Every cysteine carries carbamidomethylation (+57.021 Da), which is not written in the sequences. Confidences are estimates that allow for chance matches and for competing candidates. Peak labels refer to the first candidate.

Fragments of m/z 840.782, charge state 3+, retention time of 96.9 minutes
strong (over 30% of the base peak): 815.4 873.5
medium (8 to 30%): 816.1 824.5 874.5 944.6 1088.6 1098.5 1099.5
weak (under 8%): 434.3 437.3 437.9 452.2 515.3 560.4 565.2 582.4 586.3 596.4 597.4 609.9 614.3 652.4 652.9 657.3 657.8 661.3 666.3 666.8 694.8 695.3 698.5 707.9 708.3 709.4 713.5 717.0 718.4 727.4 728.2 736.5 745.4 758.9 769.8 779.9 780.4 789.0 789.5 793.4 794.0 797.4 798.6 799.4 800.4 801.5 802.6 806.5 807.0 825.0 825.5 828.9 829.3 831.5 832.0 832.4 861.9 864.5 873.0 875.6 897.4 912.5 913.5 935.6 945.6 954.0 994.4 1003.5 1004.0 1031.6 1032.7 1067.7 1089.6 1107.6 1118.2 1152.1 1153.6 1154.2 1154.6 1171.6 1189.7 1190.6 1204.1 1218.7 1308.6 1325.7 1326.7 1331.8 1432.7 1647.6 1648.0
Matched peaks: y9 (873.5), b16-H2O^2 (815.4), y9 13C (874.5), b16^2 (824.5), y12 (1088.6), y10 (944.6), b12 (1331.8), y13 (1189.7), b9 (935.6), y11 (1031.6), b13^2 (717.0), b15^2 (789.0), b12^2 (666.3), y9^2 (437.3), y22^2 (1118.2), b7 (727.4), y23^2 (1153.6), y18^2 (897.4), y19^2 (954.0), y20^2 (1003.5), y21^2 (1067.7), b8 (798.6), y12 13C (1089.6), b6 (614.3), b6-NH3 (597.4), b6-H2O (596.4), y17^2 (861.9), b16 (1648.0), b11^2 (609.9), b23^2 (1152.1), y13 13C (1190.6), y10 13C (945.6)
Possible identities:
1. LTATQVLAHPWITGSAPDTSLAAAK (0.99)
Modifications: none
Explained intensity: 63%
Source protein: Protein kinase domain-containing protein (AB1Y20_015708, A0AB34K279)
Position in protein: 258-282
Taxon: Prymnesium parvum
Neutral mass: 2519.324 Da
Order not shown by the fragments: L1-T2, P10-W11, P17-A23, A24-K25

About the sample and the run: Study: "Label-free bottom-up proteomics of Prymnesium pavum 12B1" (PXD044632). Sample species: Prymnesium parvum. Proteins were cut into peptides with trypsin. Precursors were fragmented using CID; instrument: Orbitrap Fusion. Expect fragment mass errors of up to 0.5 m/z.